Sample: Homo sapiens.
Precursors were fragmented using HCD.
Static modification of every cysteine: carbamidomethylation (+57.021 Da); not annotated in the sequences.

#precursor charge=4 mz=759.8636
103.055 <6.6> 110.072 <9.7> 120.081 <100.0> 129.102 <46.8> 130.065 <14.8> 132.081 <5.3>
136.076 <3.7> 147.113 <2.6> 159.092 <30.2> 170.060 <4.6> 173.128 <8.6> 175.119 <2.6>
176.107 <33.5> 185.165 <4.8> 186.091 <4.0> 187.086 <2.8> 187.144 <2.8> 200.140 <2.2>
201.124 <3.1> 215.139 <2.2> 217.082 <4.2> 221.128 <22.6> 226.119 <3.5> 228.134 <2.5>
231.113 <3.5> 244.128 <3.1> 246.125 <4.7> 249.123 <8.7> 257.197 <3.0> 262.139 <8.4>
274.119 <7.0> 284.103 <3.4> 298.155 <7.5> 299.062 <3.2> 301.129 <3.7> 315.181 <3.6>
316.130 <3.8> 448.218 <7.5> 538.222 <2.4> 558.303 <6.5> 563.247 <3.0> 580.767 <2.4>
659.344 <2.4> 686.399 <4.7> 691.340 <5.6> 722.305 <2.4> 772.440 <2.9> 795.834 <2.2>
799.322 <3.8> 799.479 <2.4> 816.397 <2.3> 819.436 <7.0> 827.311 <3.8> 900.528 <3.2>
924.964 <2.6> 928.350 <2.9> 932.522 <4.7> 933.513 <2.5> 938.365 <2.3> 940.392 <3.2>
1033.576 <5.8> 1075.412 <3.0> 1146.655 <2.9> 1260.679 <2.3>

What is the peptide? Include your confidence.
FTDDDKTDHLSWEWNLTIKKDWKD
Posterior probability: 99%

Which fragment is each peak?
imm(H) at 110.07, imm(F) at 120.08, imm(W) at 159.09, int LS-28 at 173.13, int LT-28 at 187.14, int NL-28 at 200.14, int LS at 201.12, int LT at 215.14, int TD at 217.08, a2 at 221.13, int NL at 228.13, b2-18 at 231.11, y2-18 at 244.13, int SW-28 at 246.13, b2 at 249.12, int KK at 257.20, y2 at 262.14, int SW at 274.12, int WN at 301.13, int WK at 315.18, int WE at 316.13, y3 at 448.22, b9^2 at 538.22, int KKDW at 558.30, y4 at 563.25, y5 at 691.34, b6 at 722.31, b13^2 at 795.83, y6 at 819.44, y14^2 at 924.96, y7 at 932.52, b8 at 938.37, y8 at 1033.58, b9 at 1075.41, y9 at 1146.66, y10 at 1260.68

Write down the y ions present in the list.
y2, y3, y4, y5, y6, y7, y8, y9, y10 and y14.